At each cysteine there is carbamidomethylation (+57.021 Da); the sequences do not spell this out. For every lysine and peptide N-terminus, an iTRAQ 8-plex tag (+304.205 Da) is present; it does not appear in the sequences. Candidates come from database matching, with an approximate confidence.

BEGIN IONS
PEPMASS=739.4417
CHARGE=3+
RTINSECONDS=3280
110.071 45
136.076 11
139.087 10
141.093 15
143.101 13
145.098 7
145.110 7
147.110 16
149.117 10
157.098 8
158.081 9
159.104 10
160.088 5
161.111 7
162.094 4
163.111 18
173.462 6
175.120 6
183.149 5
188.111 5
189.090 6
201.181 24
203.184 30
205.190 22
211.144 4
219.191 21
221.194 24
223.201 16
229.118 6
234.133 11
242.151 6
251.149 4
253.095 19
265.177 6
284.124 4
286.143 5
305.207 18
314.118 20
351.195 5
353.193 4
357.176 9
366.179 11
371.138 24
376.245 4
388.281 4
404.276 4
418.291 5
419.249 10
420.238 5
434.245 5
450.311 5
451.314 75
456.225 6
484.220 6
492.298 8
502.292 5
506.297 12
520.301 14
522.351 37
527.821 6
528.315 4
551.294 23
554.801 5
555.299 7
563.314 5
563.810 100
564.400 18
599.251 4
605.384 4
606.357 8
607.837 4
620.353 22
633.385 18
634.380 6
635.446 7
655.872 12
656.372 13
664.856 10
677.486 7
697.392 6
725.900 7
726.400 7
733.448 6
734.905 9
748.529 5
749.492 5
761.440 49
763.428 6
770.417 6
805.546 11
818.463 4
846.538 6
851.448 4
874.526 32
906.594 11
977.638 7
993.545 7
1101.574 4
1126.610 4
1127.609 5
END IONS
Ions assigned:
451.314  y1+ +K
564.400  y2+ +L
677.486  y3+ +L
748.529  y4+ +A
805.546  y5+ +G
906.594  y6+ +T
977.638  y7+ +A
419.249  b1+ +N
520.301  b2+ +T
633.385  b3+ +L
761.440  b4+ +Q
874.526  b5+ +L
506.297  b6++ +H
1126.610  b7+ +D
563.810  b7++
620.353  b8++ +L
655.872  b9++ +A
734.905  b11++ +TG
770.417  b12++ +A
502.292  b2-H2O+
554.801  b7-H2O++
555.299  b7-NH3++
697.392  b10-H2O++
725.900  b11-H2O++
726.400  b11-NH3++
818.463  b13-NH3++
605.384  a3+
846.538  a5+
733.448  prec-H2O+++
229.118  int. DL
242.151  int. LQ
251.149  int. LH
366.179  int. LHD
110.071  H immonium
656.372  b9++ iso1
Leading candidate: NTLQLHDLATGALLK
Estimated confidence: high, 99%
Calculated mass: 2215.3150 Da
Error: -5.3 ppm
Share of listed intensity explained: 47%
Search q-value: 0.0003

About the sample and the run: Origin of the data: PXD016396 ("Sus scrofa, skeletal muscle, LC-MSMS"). Sampled organism(s): Sus scrofa domesticus. Experimental condition: run type: fraction series; strain: Duroc x Landrace x Large White crossbred; material: longissimus dorsi skeletal muscle; multiplexed diets: control (1.31% lysine), lysine deficiency (0.83% lysine), lysine rescue, pooled reference; fraction: 8. Proteins were proteolysed with trypsin. Spectra were recorded on Orbitrap Fusion using HCD fragmentation.